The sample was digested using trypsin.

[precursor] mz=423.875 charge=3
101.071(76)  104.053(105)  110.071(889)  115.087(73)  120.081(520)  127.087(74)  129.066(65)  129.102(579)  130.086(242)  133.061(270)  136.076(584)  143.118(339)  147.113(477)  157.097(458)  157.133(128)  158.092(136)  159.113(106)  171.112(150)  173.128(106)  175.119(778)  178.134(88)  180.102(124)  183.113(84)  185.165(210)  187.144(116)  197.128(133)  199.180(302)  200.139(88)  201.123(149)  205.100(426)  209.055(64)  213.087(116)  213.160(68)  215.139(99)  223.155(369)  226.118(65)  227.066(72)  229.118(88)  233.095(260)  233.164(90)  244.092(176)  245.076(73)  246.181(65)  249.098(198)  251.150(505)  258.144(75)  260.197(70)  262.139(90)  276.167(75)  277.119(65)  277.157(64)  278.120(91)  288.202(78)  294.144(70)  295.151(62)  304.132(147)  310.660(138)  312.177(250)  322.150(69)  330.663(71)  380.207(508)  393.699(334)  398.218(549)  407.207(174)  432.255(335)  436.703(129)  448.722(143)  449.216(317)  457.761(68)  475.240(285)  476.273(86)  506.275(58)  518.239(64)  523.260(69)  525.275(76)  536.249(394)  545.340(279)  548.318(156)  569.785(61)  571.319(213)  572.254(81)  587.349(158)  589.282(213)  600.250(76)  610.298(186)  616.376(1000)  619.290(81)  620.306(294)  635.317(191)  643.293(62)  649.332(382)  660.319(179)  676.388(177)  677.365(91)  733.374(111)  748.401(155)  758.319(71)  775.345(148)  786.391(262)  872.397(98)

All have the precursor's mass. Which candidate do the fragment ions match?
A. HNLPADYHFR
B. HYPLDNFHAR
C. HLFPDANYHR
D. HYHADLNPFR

Candidate C, HLFPDANYHR. The matched b and y ions number 1 for A, 1 for B, 12 for C and 1 for D.

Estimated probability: 99%
Fragment assignments: 110.071 -> immonium H, 120.081 -> immonium F, 136.076 -> immonium Y, 158.092 -> y1-NH3, 175.119 -> y1, 223.155 -> a2, 251.150 -> b2, 312.177 -> y2, 322.150 -> y5-NH3 2+, 330.663 -> y5 2+, 380.207 -> b3-H2O, 398.218 -> b3, 436.703 -> y7 2+, 475.240 -> y3, 572.254 -> y4-NH3, 589.282 -> y4, 610.298 -> b5, 643.293 -> y5-NH3, 660.319 -> y5, 758.319 -> y6-NH3, 775.345 -> y6, 872.397 -> y7